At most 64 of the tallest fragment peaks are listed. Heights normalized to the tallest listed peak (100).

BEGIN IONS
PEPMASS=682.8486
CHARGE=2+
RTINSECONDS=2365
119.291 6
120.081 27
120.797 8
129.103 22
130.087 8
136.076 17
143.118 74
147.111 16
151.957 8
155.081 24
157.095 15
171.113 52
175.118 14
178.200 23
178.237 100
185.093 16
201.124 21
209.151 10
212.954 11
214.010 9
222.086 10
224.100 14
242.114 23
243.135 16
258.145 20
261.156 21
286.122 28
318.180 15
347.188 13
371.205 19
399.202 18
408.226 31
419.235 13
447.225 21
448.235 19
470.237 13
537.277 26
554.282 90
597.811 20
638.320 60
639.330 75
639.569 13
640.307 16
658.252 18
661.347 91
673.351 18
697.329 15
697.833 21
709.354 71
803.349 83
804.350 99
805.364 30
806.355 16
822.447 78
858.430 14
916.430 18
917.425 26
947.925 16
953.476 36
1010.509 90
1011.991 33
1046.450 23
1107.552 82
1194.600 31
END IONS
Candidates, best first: {"AVAP(ox)GMLATEFNK": "50%", "AVAPGM(ox)LATEFNK": "45%"}
Protein: Uncharacterized protein (I4F81_008265, A0ACC3C697)
Fragment annotation (best match):
120.08,Imm-F
129.10,y1-18
130.09,y1-17
143.12,a2
147.11,y1
171.11,b2
242.11,int AP(ox)G
261.16,y2
408.23,y3
537.28,y4
638.32,y5
709.35,y6
822.45,y7
953.48,y8
1010.51,y9
1194.60,y11

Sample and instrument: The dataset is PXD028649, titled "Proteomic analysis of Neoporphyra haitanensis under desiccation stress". Material from Pyropia haitanensis was analysed. Digestion of the proteins employed trypsin. MS2 spectra: HCD, acquired on Orbitrap Fusion Lumos.